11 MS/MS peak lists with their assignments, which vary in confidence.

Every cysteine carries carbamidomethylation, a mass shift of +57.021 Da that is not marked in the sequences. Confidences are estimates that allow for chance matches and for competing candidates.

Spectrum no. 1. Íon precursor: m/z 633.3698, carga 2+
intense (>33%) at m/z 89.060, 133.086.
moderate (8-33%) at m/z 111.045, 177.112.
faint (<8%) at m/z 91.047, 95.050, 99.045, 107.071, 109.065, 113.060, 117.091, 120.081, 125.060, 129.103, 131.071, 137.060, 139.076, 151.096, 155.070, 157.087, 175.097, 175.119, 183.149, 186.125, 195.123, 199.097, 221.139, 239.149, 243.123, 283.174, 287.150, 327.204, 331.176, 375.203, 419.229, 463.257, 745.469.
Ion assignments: none
Putative peptide: no reliable match
Neutral mass: 1264.725 Da

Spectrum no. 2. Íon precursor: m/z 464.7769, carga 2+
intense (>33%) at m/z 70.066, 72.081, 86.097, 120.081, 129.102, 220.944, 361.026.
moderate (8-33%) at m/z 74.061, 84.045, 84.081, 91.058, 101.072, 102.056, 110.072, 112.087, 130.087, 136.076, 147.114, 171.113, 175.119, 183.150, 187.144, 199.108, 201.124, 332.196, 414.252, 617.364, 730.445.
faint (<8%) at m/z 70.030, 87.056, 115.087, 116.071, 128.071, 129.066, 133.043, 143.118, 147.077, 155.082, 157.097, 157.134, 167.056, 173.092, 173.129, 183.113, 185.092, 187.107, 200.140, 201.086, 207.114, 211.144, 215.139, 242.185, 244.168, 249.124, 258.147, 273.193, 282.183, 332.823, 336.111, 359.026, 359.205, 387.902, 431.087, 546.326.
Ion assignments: y(1)+ +K at 147.11, y(3)+ +GQ at 332.20, y(5)+ +TL at 546.33, y(6)+ +A at 617.36, y(7)+ +L at 730.45, y(8)++ +P at 414.25, b(2)+ +TP at 199.11, y(1)-H2O+ at 129.10, y(1)-NH3+ at 130.09, y(2)-NH3+ at 258.15, a(1)+ at 74.06, a(2)+ at 171.11, int. PLA at 282.18, imm(P) at 70.07, imm(Q-NH3) at 84.05, imm(K-NH3) at 84.08, imm(L/I) at 86.10, imm(Q) at 101.07
Putative peptide: TPLATLGQK, high
Modifications: none; Bonds covered: 6 of 8; From protein: 46 kDa FK506-binding nuclear protein, putative (BN1205_073950, B6KBN3); Neutral mass: 927.539 Da; Order not fixed by the main ion series: T5-L6, G7-Q8

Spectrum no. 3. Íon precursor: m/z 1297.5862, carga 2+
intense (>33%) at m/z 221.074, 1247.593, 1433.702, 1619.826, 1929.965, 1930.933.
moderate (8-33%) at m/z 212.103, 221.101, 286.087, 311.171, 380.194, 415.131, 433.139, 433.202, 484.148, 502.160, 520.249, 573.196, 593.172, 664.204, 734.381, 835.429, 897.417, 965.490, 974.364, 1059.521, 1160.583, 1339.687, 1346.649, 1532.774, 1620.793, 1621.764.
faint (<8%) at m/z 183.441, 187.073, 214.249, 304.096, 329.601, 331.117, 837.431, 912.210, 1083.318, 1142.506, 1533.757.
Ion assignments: none
Putative peptide: not identified
Neutral mass: 2593.158 Da

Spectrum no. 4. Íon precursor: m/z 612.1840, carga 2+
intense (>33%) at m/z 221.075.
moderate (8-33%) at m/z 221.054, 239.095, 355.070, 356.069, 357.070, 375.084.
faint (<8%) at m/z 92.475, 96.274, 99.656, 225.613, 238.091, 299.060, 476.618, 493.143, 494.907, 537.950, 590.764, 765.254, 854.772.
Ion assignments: none
Putative peptide: unidentified
Neutral mass: 1222.353 Da

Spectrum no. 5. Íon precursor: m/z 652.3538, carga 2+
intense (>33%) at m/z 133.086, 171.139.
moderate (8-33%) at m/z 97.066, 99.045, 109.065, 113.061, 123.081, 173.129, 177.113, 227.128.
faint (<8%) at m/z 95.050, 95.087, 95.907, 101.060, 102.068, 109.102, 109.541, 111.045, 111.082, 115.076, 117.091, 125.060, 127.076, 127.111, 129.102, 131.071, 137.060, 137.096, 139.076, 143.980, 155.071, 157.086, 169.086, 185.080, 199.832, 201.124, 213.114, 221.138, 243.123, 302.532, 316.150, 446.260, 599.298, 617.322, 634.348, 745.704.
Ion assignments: none
Putative peptide: no peptide assigned
Neutral mass: 1302.693 Da

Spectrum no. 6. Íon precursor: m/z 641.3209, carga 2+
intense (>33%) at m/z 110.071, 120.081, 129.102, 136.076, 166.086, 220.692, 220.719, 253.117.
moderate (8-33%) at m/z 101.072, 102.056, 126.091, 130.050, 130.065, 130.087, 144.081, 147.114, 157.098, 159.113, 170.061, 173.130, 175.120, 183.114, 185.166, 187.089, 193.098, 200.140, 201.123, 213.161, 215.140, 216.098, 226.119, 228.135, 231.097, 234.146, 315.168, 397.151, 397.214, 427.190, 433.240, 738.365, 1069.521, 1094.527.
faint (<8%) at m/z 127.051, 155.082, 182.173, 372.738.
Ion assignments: none
Putative peptide: no peptide assigned
Neutral mass: 1280.627 Da

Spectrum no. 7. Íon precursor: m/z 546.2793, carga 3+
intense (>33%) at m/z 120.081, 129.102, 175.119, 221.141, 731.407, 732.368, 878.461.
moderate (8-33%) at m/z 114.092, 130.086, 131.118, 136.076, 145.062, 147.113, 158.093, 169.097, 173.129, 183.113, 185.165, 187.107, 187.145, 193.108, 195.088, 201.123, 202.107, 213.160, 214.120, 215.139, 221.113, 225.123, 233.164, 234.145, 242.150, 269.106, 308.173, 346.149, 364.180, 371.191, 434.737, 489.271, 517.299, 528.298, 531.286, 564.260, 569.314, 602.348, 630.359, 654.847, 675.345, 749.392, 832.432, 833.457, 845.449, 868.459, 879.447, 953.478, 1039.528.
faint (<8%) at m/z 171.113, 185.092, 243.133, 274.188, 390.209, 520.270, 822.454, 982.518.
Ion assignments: y(1)+ +R at 175.12, y(3)+ +QS at 390.21, y(4)+ +V at 489.27, y(6)+ +EI at 731.41, y(7)+ +H at 868.46, y(7)++ at 434.74, y(11)++ at 654.85, b(3)+ +GGV at 214.12, y(1)-NH3+ at 158.09
Putative peptide: GGVDPTEIHEIVQSR, high
Modifications: none; Bonds covered: 7 of 14; Neutral mass: 1635.816 Da; Order not fixed by the main ion series: G1-V3, P5-I8, E10-I11, Q13-S14

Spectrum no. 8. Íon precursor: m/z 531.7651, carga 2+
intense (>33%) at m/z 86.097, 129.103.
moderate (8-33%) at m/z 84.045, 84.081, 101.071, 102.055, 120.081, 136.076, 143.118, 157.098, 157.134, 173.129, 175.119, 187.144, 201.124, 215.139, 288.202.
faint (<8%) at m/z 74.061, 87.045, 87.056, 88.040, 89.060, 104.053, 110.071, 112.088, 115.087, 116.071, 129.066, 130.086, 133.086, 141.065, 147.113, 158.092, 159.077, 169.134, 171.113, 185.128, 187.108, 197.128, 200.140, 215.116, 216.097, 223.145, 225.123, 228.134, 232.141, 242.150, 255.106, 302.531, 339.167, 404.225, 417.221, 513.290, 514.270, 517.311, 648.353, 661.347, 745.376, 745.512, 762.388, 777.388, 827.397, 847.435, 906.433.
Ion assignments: y(1)+ +R at 175.12, y(3)+ +QT at 404.23, y(4)+ +L at 517.31, y(5)+ +M at 648.35, y(6)+ +E at 777.39, y(7)+ +E at 906.43, b(2)+ +GV at 157.10, y(1)-NH3+ at 158.09, a(2)+ at 129.10, imm(T) at 74.06, imm(E-H2O) at 84.05, imm(L/I) at 86.10, imm(Q) at 101.07, imm(E) at 102.06, imm(M) at 104.05, imm(R-NH3) at 112.09
Putative peptide: GVEEMLQTR, high
Modifications: none; Bonds covered: 6 of 8; Neutral mass: 1061.516 Da; Order not fixed by the main ion series: G1-V2, Q7-T8

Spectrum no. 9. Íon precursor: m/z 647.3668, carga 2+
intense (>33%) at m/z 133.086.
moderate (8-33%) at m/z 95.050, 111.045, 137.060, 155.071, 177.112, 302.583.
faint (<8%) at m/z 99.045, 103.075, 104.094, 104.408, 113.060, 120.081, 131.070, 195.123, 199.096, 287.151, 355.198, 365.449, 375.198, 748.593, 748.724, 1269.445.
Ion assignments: none
Putative peptide: none found
Neutral mass: 1292.719 Da

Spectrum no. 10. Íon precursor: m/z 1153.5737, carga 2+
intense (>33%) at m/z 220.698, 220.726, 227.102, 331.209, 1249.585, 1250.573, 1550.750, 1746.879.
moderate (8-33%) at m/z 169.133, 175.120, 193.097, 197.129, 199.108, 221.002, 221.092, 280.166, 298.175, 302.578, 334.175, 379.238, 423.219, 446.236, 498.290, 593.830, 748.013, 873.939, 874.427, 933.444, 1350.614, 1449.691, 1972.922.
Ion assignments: none
Putative peptide: unknown
Neutral mass: 2305.133 Da

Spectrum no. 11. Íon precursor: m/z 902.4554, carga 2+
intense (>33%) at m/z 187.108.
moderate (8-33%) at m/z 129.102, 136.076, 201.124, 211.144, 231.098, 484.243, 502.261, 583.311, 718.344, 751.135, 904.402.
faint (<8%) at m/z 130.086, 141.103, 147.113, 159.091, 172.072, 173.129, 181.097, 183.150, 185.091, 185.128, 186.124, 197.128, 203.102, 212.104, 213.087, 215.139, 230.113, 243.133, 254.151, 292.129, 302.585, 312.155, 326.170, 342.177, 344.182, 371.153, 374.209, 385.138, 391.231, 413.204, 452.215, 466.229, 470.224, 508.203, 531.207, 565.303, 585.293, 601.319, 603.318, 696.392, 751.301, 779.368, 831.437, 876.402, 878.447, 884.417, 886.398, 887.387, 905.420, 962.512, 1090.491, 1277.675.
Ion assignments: y(2)+ +PA at 187.11, b(2)+ +TE at 231.10, b(3)+ +L at 344.18, b(6)+ +SAV at 601.32, b(2)-H2O+ at 213.09, b(3)-H2O+ at 326.17, b(4)-H2O+ at 413.20, b(5)-H2O+ at 484.24, b(6)-H2O+ at 583.31, b(7)-H2O+ at 696.39, a(2)+ at 203.10, int. PLY at 374.21, int. YQTD at 508.20, int. PLYQTD at 718.34, imm(Y) at 136.08
Putative peptide: TELSAVLPLYQTDGEPA, high
Modifications: none; Bonds covered: 4 of 16; Neutral mass: 1802.896 Da; Order not fixed by the main ion series: T1-E2, S4-V6, L7-E15, P16-A17

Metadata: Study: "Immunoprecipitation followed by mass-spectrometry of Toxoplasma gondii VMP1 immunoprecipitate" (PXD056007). Sampled organism(s): Toxoplasma gondii RH. Experimental condition: strain: RH TIR1; material: tachyzoites grown in human foreskin fibroblasts; genotype: VMP1 auxin-inducible degron, HA-tagged; treatment: no auxin (IAA); time: 48 h post-infection; extract: anti-HA immunoprecipitate. The protein sample was treated with trypsin for digestion. Tandem mass spectra were obtained on Q Exactive HF by means of HCD fragmentation.